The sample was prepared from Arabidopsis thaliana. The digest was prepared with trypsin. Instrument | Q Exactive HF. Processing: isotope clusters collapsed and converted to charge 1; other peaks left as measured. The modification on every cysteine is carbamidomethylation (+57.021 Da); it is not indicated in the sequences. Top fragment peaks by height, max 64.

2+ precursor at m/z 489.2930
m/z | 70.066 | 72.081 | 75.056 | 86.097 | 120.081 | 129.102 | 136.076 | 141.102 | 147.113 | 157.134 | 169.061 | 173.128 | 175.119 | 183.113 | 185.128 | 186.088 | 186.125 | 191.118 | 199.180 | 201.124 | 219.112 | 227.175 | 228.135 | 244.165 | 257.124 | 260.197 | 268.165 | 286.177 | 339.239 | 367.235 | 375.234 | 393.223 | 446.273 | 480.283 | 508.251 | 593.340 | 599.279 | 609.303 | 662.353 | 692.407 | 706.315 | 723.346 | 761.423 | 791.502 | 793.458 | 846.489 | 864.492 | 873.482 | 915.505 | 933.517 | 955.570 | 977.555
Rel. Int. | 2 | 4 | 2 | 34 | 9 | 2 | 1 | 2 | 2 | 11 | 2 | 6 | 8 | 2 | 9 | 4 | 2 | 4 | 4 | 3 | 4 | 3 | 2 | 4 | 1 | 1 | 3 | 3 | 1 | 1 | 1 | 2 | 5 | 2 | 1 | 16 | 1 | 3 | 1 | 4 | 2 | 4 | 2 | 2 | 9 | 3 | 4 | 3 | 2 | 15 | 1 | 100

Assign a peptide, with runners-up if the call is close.
IATVFASLR [very strong, 99%]

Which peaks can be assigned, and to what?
[(175.12, "y1+"), (375.23, "y3+"), (446.27, "y4+"), (593.34, "y5+"), (692.41, "y6+"), (793.46, "y7+"), (864.49, "y8+"), (185.13, "b2+"), (286.18, "b3+"), (846.49, "y8-H2O+"), (268.17, "b3-H2O+"), (367.24, "b4-H2O+"), (157.13, "a2+"), (480.28, "precursor-H2O++"), (72.08, "immonium V"), (86.10, "immonium L/I"), (120.08, "immonium F")]

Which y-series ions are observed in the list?
y1, y3, y4, y5, y6, y7 and y8.

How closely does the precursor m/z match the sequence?
Calculation gives m/z 489.2926, hence an error of +0.9 ppm.

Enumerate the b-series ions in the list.
b2 and b3.